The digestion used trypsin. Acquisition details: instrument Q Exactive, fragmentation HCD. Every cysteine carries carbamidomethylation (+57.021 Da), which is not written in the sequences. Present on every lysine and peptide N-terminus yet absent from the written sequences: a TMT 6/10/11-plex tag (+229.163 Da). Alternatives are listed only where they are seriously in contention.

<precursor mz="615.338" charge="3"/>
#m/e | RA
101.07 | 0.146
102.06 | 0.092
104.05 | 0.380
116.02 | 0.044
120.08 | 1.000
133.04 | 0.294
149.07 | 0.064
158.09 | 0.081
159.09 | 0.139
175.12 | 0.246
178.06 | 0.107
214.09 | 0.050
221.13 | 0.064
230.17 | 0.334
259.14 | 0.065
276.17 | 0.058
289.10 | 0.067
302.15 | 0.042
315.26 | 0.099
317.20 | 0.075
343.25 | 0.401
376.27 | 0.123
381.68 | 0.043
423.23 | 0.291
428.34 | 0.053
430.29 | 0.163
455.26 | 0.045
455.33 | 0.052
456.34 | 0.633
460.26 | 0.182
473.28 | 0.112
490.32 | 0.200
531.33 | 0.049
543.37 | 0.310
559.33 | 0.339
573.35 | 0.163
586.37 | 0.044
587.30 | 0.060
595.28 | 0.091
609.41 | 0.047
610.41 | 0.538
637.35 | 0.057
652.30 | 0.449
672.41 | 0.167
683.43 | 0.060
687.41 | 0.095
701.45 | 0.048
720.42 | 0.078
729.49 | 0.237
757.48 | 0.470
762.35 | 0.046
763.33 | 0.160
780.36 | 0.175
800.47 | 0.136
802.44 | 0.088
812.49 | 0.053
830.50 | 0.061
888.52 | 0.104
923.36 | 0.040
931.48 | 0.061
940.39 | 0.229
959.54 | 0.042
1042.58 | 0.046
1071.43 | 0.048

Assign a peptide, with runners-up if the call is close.
SLLWTETFM(ox)NK
Estimated confidence: 0.99

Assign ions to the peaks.
376.27	y1
490.32	y2
637.35	y3
317.20	b1
430.29	b2
543.37	b3
830.50	b5
959.54	b6
573.35	y3-CH4SO
720.42	y4-CH4SO
812.49	b5-H2O
1042.58	b7-H2O
102.06	imm E
104.05	imm M
120.08	imm F
159.09	imm W
230.17	cleaved tag

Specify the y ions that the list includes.
y1, y2 and y3.

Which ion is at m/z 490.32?
The ion at m/z 490.32 is y2, corresponding to the last 2 residues (NK), charge 1+.

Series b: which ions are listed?
b1, b2, b3, b5 and b6.